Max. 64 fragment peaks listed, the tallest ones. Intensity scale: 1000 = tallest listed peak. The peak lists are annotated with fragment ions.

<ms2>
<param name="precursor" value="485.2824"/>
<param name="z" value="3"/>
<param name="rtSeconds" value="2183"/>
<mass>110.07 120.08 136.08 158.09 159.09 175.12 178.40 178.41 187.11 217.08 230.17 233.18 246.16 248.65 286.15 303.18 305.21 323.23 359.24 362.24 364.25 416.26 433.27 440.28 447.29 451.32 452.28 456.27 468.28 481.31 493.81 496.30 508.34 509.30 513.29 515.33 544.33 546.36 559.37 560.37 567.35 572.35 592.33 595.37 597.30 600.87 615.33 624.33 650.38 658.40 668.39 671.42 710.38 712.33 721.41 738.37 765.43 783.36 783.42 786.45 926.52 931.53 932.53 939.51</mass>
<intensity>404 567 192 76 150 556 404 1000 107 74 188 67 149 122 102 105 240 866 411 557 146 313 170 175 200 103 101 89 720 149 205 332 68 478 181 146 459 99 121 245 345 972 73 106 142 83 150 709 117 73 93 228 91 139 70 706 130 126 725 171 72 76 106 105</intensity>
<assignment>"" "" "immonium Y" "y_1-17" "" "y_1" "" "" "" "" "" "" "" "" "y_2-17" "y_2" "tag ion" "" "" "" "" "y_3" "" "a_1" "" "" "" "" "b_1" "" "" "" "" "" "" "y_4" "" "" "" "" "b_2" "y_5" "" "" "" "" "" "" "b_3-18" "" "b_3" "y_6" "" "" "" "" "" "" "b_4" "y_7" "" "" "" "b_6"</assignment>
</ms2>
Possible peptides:
* (tmtpro)-YVTDVGVLQR (prob. 0.99)
Precursor error: -0.5 ppm | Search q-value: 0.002 | Source protein: Cell division control protein 45 homolog (CDC45, O75419) | Position in protein: 238-247 | Taxon: Homo sapiens | Order not shown by the fragments: none

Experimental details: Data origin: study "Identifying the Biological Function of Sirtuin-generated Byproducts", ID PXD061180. Sample from Homo sapiens. The sample: strain: HCT116; material: cell lysate; extract: soluble fraction after 48-58 °C heat gradient; multiplexed treatments: water control, O-acetyl-ADP-ribose, ADP-ribose, nicotinamide, NAD, AMP (1 mM each). The protease here was trypsin. MS instrument: Orbitrap Fusion Lumos | fragmentation: HCD.